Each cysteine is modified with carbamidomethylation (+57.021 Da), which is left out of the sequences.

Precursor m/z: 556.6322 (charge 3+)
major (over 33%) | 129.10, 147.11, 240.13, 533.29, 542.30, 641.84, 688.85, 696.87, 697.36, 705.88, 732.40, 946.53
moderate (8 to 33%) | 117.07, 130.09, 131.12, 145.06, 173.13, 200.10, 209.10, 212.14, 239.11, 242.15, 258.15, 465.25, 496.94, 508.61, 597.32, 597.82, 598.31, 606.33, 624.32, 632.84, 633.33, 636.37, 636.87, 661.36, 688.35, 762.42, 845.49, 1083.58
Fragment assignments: y1 at 147.11 | y6 at 661.36 | y7 at 732.40 | y8 at 845.49 | y9 at 946.53 | y10 at 1083.58 | y10++ at 542.30 | y11++ at 606.33 | y12++ at 641.84 | y13++ at 705.88 | y14++ at 762.42 | y14+++ at 508.61 | b2 at 145.06 | b3 at 258.15 | b12++ at 632.84 | b14++ at 696.87 | y1-H2O at 129.10 | y1-NH3 at 130.09 | y10-H2O++ at 533.29 | y11-H2O++ at 597.32 | y11-NH3++ at 597.82 | y12-NH3++ at 633.33 | y13-NH3++ at 697.36 | b3-H2O at 240.13 | b12-NH3++ at 624.32 | b14-NH3++ at 688.35 | a2 at 117.07 | int(QA) at 200.10 | int(HT) at 239.11 | int(LQ) at 242.15 | b14-NH3++ isotope at 688.85
Candidate peptides:
  GSLQAQHTLATRGAEK (near certain)
Modifications: none; Elemental formula: C69H118N24O24; Error: -0.2 ppm; Share of listed intensity explained: 87%; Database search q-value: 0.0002; Measured neutral mass: 1666.875 Da; Order not shown by the fragments: G1-S2, T11-R12, G13-A14

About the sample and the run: Proteolytic enzyme: trypsin. Instrument = Q Exactive Plus; fragmentation = HCD.